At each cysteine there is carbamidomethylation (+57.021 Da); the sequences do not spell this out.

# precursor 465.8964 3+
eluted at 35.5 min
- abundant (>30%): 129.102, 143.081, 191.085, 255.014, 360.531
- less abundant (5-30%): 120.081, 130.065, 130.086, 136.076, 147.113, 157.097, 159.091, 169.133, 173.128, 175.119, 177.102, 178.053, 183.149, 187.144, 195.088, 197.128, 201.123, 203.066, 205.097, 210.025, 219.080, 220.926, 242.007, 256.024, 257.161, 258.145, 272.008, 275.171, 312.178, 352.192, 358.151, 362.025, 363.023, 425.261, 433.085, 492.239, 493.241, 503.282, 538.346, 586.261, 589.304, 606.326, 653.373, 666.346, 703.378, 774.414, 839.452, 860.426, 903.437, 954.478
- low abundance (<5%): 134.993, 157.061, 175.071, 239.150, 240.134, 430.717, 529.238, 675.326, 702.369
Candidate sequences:
1. SMGFIGHYLDQK 99%
PTMs: none
Error: +1.5 ppm
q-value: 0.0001
From protein: ATP-citrate synthase (ACLY, P53396)
Position in protein: 1066-1077
Measured neutral mass: 1394.667 Da
Order taken from the database: S1-M2, G3-I5, G6-H7, L9-D10
Peak identities:
immonium F 120.081
y1-18 129.102
y1-17 130.086
immonium Y 136.076
y1 147.113
a2 191.085
b2 219.080
y2-18 257.161
y2-17 258.145
y2 275.171
y7(2+) 430.717
y4 503.282
y10(2+) 589.304
y5 666.346
y7 860.426

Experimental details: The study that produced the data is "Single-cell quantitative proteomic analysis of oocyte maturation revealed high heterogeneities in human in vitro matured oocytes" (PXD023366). The specimen is from Homo sapiens. Experimental condition: material: oocyte (single cell); time: germinal vesicle stage; treatment: none (immature). For digestion, trypsin was used. Spectra were acquired by HCD fragmentation; the instrument was Q Exactive HF.